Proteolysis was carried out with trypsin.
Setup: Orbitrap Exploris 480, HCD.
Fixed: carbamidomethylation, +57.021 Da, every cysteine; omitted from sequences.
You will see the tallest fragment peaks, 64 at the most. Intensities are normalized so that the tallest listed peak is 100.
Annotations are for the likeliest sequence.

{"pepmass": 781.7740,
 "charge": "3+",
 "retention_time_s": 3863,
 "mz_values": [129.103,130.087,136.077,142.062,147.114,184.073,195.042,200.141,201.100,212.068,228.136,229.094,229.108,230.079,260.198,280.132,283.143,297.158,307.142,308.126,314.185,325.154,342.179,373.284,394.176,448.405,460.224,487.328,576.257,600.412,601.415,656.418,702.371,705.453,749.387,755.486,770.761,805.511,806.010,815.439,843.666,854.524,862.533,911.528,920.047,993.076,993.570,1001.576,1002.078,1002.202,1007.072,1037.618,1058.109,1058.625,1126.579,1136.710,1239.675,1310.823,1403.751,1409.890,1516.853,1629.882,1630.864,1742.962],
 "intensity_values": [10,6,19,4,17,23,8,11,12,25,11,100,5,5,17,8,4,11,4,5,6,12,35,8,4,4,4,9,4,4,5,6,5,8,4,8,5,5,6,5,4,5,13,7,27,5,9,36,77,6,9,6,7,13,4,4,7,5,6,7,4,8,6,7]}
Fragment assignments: 147.114 y1 +K, 260.198 y2 +L, 373.284 y3 +I, 487.328 y4 +N, 600.412 y5 +L, 1310.823 y11, 1409.890 y12 +V, 705.453 y12++, 805.511 y14++ +TV, 862.533 y15++ +N, 920.047 y16++ +D, 1001.576 y17++ +Y, 229.094 b2 +NN, 342.179 b3 +I, 129.103 y1-H2O, 130.087 y1-NH3, 911.528 y16-NH3++, 212.068 b2-NH3, 325.154 b3-NH3, 201.100 a2, 314.185 a3, 200.141 int(NI-CO), 228.136 int(NI), 230.079 int(DN), 136.077 imm. Y, 806.010 y14++ isotope, 1002.078 y17++ isotope
Possible peptides:
1) NNIYDNTVVLNRDVLLNILK - secure
Mods: none
Calculated mass: 2342.2958 Da
Mass error: +1.9 ppm
Cleavages seen: 12 of 19
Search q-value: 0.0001
Order taken from the database: T7-V8, L10-L15